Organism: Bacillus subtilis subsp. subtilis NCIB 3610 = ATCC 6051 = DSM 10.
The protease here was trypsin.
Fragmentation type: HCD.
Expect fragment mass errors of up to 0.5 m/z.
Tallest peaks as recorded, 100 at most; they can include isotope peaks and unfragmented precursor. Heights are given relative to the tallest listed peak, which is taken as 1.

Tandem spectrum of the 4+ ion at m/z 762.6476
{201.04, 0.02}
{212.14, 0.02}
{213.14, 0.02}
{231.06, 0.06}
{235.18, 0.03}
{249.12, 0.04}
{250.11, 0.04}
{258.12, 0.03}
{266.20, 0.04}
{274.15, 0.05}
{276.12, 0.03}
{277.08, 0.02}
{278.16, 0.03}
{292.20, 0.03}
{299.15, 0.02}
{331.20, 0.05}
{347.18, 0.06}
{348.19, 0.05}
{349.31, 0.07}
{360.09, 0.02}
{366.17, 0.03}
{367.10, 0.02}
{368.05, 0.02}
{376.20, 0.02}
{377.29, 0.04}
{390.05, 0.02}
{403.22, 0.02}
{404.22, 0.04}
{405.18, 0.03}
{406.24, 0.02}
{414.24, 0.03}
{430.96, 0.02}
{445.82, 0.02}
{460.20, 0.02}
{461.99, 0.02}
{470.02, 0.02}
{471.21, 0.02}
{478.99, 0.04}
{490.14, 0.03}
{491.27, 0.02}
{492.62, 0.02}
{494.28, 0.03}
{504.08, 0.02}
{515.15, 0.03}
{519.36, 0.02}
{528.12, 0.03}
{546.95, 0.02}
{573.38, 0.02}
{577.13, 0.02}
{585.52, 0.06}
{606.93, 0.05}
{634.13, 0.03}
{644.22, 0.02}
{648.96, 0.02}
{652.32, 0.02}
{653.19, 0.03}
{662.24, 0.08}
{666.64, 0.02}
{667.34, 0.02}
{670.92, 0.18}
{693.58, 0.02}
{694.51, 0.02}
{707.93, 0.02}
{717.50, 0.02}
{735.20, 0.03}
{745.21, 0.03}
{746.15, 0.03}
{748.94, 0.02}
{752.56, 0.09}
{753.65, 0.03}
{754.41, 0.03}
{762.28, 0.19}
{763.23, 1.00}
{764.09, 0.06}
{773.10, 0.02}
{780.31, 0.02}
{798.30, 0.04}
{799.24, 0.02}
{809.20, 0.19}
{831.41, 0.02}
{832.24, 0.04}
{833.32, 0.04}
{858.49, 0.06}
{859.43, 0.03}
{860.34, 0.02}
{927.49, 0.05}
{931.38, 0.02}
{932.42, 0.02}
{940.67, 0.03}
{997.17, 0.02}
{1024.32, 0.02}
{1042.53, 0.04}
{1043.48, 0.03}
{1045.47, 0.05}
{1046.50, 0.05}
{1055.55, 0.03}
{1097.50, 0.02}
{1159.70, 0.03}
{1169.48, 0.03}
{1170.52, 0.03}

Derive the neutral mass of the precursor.
Computed: 3046.561 Da. Method: (m/z − 1.00728) × 4.

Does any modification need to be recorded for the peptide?
Negative.

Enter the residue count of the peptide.
It has 26 residues.

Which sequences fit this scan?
{"KHPNSFSWANYVLYQGIDEKPLIAEK": "near certain, 99%"}

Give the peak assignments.
231.06 [y4++]; 249.12 [b2-NH3]; 258.12 [y2-H2O]; 266.20 [b2]; 276.12 [y2]; 347.18 [y3]; 460.20 [y4]; 573.38 [y5]; 585.52 [b10++]; 652.32 [y6-H2O]; 670.92 [y12++]; 752.56 [y13++]; 773.10 [b13++]; 798.30 [b7]; 799.24 [b7 13C]; 809.20 [y14++]; 858.49 [y15++]; 927.49 [y8]; 997.17 [y17++]; 1042.53 [y9]; 1055.55 [b9]; 1169.48 [b10]; 1170.52 [b10 13C]